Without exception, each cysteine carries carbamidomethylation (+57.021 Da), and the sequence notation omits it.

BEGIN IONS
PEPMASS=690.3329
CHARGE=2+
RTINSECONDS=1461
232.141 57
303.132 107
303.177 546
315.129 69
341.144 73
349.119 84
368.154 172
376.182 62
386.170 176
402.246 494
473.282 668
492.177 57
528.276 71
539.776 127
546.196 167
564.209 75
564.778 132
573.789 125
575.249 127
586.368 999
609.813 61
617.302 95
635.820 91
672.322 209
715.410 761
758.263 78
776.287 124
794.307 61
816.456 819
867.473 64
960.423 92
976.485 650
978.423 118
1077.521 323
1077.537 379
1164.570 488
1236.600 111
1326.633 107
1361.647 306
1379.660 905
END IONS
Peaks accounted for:
232.141 y2
303.177 y3
402.246 y4
473.282 y5
586.368 y6
715.410 y7
816.456 y8
976.485 y9
1077.537 y10
1164.570 y11
303.132 b4
564.209 b6
794.307 b8
978.423 b10
573.789 y11-H2O 2+
386.170 b5-H2O
546.196 b6-H2O
776.287 b8-H2O
1379.660 precursor
349.119 internal-STC
492.177 internal-TCTE
Putative peptide: SGASTCTELAVAGR, probability 0.99
Modifications: only the fixed ones
Formula: C54H94N18O22S
Calculated monoisotopic mass: 1378.6511 Da
Mass error: +0.1 ppm
Share of listed intensity explained: 77%
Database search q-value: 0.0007
Protein match: UDP-N-acetylglucosamine--N-acetylmuramyl-(pentapeptide) pyrophosphoryl-undecaprenol N-acetylglucosamine transferase (murG, B8H091)
Protein positions: 265-278
Precursor neutral mass: 1378.651 Da

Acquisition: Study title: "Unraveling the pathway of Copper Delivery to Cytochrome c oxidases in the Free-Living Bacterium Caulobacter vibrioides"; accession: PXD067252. Derived from Caulobacter vibrioides NA1000. Experimental condition: strain: NA1000; material: whole cells. The digesting enzyme was trypsin. MS used: timsTOF Pro.